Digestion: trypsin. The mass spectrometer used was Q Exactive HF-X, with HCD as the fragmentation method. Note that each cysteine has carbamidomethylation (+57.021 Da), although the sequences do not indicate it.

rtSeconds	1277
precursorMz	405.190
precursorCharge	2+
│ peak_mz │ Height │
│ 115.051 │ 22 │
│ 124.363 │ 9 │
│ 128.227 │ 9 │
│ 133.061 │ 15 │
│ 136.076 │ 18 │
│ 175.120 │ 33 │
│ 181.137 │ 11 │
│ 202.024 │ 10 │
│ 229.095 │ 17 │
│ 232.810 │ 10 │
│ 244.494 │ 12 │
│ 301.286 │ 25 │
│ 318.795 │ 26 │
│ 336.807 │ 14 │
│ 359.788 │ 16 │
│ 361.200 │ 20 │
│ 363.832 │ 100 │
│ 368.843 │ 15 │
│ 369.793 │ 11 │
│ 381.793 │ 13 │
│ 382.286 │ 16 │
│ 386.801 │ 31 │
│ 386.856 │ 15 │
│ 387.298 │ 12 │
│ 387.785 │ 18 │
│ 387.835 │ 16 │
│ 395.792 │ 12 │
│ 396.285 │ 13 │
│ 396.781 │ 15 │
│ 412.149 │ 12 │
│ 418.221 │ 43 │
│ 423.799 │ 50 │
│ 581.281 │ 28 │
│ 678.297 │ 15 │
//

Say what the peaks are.
b_2 115.051, Y immonium 136.076, y_1 175.120, b_3 229.095, y_2 361.200, y_3 418.221, y_4 581.281, y_5-NH3 678.297

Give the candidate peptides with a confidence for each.
* GGNYGWR 99%

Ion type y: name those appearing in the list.
y1, y2, y3 and y4.

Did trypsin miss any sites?
Missed cleavages: none.